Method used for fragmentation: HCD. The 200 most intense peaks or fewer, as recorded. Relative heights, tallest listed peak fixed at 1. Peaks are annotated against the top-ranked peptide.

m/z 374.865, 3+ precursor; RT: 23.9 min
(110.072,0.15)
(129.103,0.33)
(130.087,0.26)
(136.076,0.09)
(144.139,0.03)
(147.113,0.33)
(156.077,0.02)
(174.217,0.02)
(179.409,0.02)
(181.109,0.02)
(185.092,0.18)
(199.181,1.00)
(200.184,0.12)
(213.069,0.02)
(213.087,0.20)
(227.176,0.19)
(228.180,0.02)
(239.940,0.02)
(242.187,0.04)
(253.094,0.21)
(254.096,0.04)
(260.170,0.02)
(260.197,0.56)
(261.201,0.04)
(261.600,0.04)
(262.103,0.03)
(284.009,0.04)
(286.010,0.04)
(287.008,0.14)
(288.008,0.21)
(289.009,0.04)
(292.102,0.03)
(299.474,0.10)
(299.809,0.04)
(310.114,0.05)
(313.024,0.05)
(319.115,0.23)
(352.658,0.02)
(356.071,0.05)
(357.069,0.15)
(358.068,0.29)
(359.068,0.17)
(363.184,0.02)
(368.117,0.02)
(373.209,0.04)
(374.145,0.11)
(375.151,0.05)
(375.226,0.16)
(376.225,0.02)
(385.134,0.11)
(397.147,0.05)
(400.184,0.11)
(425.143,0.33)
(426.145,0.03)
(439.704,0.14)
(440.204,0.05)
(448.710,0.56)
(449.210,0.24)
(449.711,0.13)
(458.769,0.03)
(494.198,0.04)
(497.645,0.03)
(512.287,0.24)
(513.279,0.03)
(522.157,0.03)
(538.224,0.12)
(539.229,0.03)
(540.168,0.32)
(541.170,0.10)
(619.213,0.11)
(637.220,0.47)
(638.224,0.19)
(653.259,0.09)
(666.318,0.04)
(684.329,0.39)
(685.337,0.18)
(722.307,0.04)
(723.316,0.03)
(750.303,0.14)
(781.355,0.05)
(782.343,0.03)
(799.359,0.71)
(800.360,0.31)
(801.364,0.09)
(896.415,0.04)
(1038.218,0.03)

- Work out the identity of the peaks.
  y1 +K at 147.113 | y2 +L at 260.197 | y4 +HD at 512.287 | y6 +GD at 684.329 | y7 +D at 799.359 | y7^2 at 400.184 | y8 +P at 896.415 | y8^2 at 448.710 | y8^3 at 299.474 | b2 +IL at 227.176 | y1-18 at 129.103 | y1-17 at 130.087 | y2-18 at 242.187 | y6-18 at 666.318 | y7-18 at 781.355 | y8-18^2 at 439.704 | a2 at 199.181 | internal PD-28 at 185.092 | internal PD at 213.087 | internal DH at 253.094 | internal GDH at 310.114 | internal PDGD at 385.134 | internal DGDH at 425.143 | internal PDGDHD at 637.220 | Imm-H at 110.072 | a2 M+1 at 200.184 | b2 M+1 at 228.180 | internal DH M+1 at 254.096 | y2 M+1 at 261.201 | y8^3 M+1 at 299.809 | internal DGDH M+1 at 426.145 | y8-18^2 M+1 at 440.204 | y8^2 M+1 at 449.210 | y8^2 M+2 at 449.711 | internal PDGDHD M+1 at 638.224 | y6 M+1 at 685.337 | y7 M+1 at 800.360 | y7 M+2 at 801.364

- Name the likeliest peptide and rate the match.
  ILPDGDHDLK - 0.99